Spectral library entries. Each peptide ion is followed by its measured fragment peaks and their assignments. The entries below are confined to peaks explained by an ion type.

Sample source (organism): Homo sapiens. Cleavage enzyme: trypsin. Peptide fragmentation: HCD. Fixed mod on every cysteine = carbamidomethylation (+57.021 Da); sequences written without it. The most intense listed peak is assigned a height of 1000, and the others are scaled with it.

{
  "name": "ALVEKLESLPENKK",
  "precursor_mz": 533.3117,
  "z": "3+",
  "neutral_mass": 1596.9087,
  "peak_mz": [615.349, 129.103, 157.134, 707.402, 185.129, 308.177, 653.847, 147.113, 130.087, 944.503, 1057.593, 469.240, 870.498, 657.873, 593.852, 799.464, 593.347],
  "y": [1000, 895, 873, 721, 374, 350, 329, 206, 200, 199, 198, 183, 180, 174, 164, 140, 138],
  "label": ["y5", "y1-H2O", "a2", "y12++", "b2", "y5++", "b12-NH3++", "y1", "y1-NH3", "y8", "y9", "internal PENK", "b8", "y11++", "y10++ 13C", "precursor++", "y10++"]
}
P(correct): 99%

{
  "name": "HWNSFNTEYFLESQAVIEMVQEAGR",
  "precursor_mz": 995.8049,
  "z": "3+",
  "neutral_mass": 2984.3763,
  "peak_mz": [1032.518, 919.431, 1131.585, 1179.488, 790.389, 1202.621, 1326.562, 1016.423, 560.280, 659.349, 927.912, 1439.649, 432.220, 1417.712, 303.178, 1568.684, 232.141, 243.135, 216.098, 1330.670, 664.287, 998.423, 786.338, 1546.755, 590.248, 287.136, 324.147, 663.786, 720.326, 499.712, 918.910, 901.425, 672.291, 311.141],
  "y": [1000, 820, 729, 549, 504, 500, 458, 396, 367, 351, 319, 254, 236, 210, 207, 188, 182, 151, 137, 133, 128, 120, 119, 119, 117, 111, 108, 104, 104, 92, 85, 46, 45, 42],
  "label": ["y9", "y8", "y10", "b9", "y7", "y11", "b10", "b8", "y5", "y6", "b15++", "b11", "y4", "y13", "y3", "b12", "y2", "internal LE", "internal NT", "y12", "b10++ 13C", "b8-H2O", "b6", "y14", "b9++", "internal SQA", "b2", "b10++", "b11++", "b8-H2O++", "b15-H2O++", "y8-H2O", "b5", "internal YF"]
}
P(correct): 99%

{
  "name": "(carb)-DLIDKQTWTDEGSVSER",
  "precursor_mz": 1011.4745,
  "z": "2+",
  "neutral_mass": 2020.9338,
  "peak_mz": [272.123, 1267.557, 1266.559, 763.359, 1165.509, 979.437, 1395.621, 244.130, 634.314, 1394.617, 175.119, 1377.605, 878.390, 1637.730, 229.118, 385.208, 391.194, 739.365, 1376.588, 357.212, 342.199, 304.160, 1249.541, 738.384, 201.124, 628.324],
  "y": [1000, 805, 703, 603, 567, 530, 446, 437, 389, 345, 332, 325, 292, 277, 264, 244, 209, 95, 89, 81, 81, 68, 62, 62, 58, 57],
  "label": ["b2", "y11 13C", "y11", "y7", "y10", "y9", "y12 13C", "a2", "y6", "y12", "y1", "y12-NH3", "y8", "y14", "internal ID", "b3", "y3", "b6-NH3", "y12-H2O", "a3", "internal LID", "y2", "y11-NH3", "b6-H2O", "internal ID-CO", "b5"]
}
P(correct): 99%

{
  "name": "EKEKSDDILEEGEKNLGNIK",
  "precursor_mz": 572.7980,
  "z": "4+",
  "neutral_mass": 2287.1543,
  "peak_mz": [568.546, 672.362, 568.796, 615.822, 568.297, 814.361, 927.445, 658.391, 431.264, 551.300, 407.683, 240.135, 486.778, 606.818, 542.297, 201.124, 544.351, 243.134, 215.140, 728.909, 972.543, 720.383, 832.376, 786.486, 260.198, 464.228, 887.459, 350.169, 318.093, 393.745, 945.459, 229.119, 1101.580, 369.176, 843.933, 187.072],
  "y": [1000, 996, 687, 668, 646, 510, 490, 392, 372, 369, 361, 353, 341, 301, 245, 217, 205, 172, 150, 138, 138, 131, 129, 125, 124, 112, 102, 99, 97, 67, 65, 62, 62, 59, 54, 52],
  "label": ["precursor-NH3++++", "y12++", "precursor-NH3++++ 13C", "y11++", "precursor-H2O++++", "b7-H2O", "b8-H2O", "y6", "y4", "y10++", "b7-H2O++", "b2-H2O", "y9++", "y11-H2O++", "y10-H2O++", "internal DI-CO", "y5", "internal LE", "internal LE-CO", "y13++", "y9", "y19+++", "b7", "y7", "y2", "b8-H2O++", "y16++", "b6-H2O++", "internal SDD", "y7++", "b8", "internal DI", "y10", "b3-H2O", "y15++", "internal EG"]
}
P(correct): 99%